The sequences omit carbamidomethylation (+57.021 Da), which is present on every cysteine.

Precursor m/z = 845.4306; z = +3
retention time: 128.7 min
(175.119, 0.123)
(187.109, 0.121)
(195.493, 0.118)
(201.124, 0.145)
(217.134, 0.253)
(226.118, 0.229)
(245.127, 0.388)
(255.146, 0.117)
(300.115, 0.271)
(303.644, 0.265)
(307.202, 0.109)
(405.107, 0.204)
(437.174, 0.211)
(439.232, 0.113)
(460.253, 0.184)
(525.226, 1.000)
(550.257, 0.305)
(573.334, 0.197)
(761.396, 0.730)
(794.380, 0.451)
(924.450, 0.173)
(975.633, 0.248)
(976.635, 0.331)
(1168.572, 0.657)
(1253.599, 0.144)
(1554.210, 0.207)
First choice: Q(-17.03)SHTLPFPPPPALPFYPASAYPR (0.35); or another sequence or form (0.65)
Peak assignments: 175.119 [y_1], 245.127 [y_4-NH3 2+], 255.146 [y_2-NH3], 437.174 [b_4], 439.232 [internal PFPP], 460.253 [internal PPPPA], 550.257 [b_5], 573.334 [internal PPPPAL], 761.396 [y_7], 794.380 [b_7], 924.450 [y_8], 1168.572 [y_10]

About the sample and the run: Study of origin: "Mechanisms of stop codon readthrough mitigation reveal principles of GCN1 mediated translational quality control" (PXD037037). The study's record names Caenorhabditis elegans and Homo sapiens. Peptides were produced with trypsin as the protease. Note that the data were acquired on Q Exactive HF with HCD fragmentation.